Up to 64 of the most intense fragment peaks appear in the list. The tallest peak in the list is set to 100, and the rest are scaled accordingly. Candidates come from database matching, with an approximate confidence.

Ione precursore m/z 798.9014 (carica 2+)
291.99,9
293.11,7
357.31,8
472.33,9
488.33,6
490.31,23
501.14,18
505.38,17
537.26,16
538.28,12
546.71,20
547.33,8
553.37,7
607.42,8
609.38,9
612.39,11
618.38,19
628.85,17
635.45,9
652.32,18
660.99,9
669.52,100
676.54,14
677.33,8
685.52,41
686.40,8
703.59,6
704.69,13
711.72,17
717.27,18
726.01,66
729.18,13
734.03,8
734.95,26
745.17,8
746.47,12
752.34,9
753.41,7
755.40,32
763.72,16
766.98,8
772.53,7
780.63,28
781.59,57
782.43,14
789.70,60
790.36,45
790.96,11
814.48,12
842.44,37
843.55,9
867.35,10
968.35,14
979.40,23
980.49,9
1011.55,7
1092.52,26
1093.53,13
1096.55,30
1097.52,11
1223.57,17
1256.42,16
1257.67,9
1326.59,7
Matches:
1. NRDDNNIHLMNLK (50%)
2. NRDDNNIHLMNIK (50%)
Mass alone cannot separate the I and L versions.
Ion assignments (first sequence): 488.33 is y4-NH3 | 490.31 is b8++ | 501.14 is b4 | 505.38 is y4 | 612.39 is b10++ | 618.38 is y5 | 669.52 is b11++ | 726.01 is b12++ | 729.18 is b6 | 755.40 is y6 | 789.70 is precursor-H2O++ | 842.44 is b7 | 843.55 is b7 isotope | 979.40 is b8 | 980.49 is b8 isotope | 1092.52 is b9 | 1093.53 is b9 isotope | 1096.55 is y9 | 1097.52 is y9 isotope | 1223.57 is b10 | 1326.59 is y11

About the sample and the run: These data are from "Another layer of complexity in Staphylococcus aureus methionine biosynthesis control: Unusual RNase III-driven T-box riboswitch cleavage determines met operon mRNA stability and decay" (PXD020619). Biological source: Staphylococcus aureus subsp. aureus str. Newman. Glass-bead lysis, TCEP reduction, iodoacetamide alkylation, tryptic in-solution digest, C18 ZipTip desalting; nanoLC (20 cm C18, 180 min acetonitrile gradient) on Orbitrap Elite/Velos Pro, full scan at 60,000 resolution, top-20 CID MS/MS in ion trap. Conditions of this sample: strain: Newman; material: cells; medium: chemically defined medium without methionine; treatment: methionine addition after methionine deprivation; dose: 10 mM methionine; time: 240 min after methionine addition; method: Orbitrap Elite, label-free. Protein digestion was performed with trypsin. These are CID spectra. Fragment m/z values are accurate only to about 0.5.